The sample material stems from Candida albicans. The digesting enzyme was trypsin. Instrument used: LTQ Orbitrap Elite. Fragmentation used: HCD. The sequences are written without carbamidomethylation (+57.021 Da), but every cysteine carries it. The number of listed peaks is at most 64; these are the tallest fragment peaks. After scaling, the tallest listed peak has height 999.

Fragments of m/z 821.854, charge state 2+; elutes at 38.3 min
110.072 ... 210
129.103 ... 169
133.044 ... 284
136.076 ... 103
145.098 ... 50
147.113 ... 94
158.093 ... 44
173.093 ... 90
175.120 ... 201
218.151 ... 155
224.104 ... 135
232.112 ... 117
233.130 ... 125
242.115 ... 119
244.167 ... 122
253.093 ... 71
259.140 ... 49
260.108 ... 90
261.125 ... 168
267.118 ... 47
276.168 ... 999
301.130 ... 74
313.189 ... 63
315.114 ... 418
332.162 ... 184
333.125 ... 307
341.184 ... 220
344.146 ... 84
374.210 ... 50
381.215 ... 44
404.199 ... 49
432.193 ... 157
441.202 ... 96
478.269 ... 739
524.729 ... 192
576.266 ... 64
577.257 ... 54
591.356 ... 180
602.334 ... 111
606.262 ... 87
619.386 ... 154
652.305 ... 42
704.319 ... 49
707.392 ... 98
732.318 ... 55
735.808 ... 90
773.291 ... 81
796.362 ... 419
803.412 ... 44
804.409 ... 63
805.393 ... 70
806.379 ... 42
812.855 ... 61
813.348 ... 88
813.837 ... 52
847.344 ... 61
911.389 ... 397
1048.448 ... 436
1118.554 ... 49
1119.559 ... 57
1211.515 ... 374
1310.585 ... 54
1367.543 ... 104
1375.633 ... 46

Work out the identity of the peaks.
y1+ = 175.120 | y2+ = 276.168 | y5+ = 652.305 | y7+ = 796.362 | y8+ = 911.389 | y9+ = 1048.448 | y9++ = 524.729 | y10+ = 1211.515 | y10++ = 606.262 | y11+ = 1310.585 | y12++ = 735.808 | b2+ = 173.093 | b3+ = 333.125 | b4+ = 432.193 | b6+ = 732.318 | b7+ = 847.344 | b12+ = 1367.543 | y1-NH3+ = 158.093 | y2-NH3+ = 259.140 | b3-H2O+ = 315.114 | a2+ = 145.098 | a4+ = 404.199 | a6+ = 704.319 | parent-H2O++ = 812.855 | parent-NH3++ = 813.348 | CV-CO internal = 232.112 | HD internal = 253.093 | CV internal = 260.108 | YH internal = 301.130 | immonium H = 110.072 | immonium C(cam) = 133.044 | immonium Y = 136.076

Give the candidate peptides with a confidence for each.
1. ATCVYHDGSFNDTR (99%)